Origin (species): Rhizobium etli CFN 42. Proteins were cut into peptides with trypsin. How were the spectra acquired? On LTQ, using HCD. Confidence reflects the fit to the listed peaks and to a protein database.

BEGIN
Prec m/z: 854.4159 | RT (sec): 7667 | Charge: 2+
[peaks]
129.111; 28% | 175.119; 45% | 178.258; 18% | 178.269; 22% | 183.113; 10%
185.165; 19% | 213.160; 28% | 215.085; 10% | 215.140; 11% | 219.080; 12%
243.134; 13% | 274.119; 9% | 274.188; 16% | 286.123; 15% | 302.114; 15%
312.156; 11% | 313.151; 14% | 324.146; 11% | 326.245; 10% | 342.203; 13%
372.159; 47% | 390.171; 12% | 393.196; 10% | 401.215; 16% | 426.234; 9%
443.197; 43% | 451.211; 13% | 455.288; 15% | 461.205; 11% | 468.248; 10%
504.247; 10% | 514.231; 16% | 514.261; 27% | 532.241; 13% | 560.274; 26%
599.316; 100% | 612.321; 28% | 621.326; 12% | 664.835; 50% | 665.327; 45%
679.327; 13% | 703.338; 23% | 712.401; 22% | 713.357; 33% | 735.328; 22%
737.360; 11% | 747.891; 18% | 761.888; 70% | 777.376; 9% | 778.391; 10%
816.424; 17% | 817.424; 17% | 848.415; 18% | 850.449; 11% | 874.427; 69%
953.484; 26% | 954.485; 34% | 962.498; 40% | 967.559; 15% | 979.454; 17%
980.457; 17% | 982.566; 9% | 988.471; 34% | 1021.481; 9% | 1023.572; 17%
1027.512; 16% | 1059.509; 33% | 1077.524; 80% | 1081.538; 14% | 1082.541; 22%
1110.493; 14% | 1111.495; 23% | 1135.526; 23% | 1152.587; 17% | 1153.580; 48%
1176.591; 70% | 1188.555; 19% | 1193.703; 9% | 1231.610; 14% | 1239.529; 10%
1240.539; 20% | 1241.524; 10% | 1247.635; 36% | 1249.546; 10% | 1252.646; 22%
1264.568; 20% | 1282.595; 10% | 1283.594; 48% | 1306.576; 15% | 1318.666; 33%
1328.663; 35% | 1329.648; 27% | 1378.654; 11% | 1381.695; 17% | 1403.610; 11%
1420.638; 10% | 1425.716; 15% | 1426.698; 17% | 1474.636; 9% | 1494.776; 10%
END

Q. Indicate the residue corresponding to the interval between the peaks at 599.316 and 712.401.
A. A gap of 113.085 fits leucine or isoleucine (L/I), residue mass 113.084.

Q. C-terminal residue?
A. R (arginine).

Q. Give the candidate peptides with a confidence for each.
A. ELM(+15.99)AAVDSYIPTPER
Confidence: firm, 99%

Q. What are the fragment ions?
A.
mz,ion
175.119,y1
401.215,y3
599.316,y5
712.401,y6
962.498,y8
1077.524,y9
1176.591,y10
1247.635,y11
1318.666,y12
243.134,b2
390.171,b3
461.205,b4
532.241,b5
1059.509,y9-H2O
372.159,b3-H2O
443.197,b4-H2O
468.248,b5-CH4SO
514.231,b5-H2O
1188.555,b11-H2O
215.140,a2
504.247,a5

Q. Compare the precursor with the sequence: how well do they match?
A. Error -0.8 ppm vs. calculated m/z 854.4165.